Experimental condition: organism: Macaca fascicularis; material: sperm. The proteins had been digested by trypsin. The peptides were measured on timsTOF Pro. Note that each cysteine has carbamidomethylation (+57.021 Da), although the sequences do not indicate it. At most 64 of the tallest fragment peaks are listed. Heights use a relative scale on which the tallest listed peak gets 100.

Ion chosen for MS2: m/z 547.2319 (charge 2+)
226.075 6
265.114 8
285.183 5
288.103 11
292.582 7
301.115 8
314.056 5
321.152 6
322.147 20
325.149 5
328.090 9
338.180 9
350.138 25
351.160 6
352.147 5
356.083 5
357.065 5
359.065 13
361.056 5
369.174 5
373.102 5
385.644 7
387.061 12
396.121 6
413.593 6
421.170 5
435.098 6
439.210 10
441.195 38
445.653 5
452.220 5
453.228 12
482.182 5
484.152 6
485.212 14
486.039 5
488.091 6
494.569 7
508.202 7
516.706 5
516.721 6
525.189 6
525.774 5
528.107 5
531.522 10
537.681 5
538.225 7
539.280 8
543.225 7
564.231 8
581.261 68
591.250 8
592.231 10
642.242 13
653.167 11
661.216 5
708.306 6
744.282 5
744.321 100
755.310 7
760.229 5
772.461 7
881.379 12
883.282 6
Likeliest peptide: [-18.0106]-ETHYENYR
Conf.: likely
Other contenders: n/a
Peak assignments:
321.15: y2-NH3
322.15: a3
338.18: y2
350.14: b3
441.20: y6++
452.22: y3
538.23: parent-H2O++
564.23: y4-NH3
581.26: y4
642.24: b5
744.32: y5
881.38: y6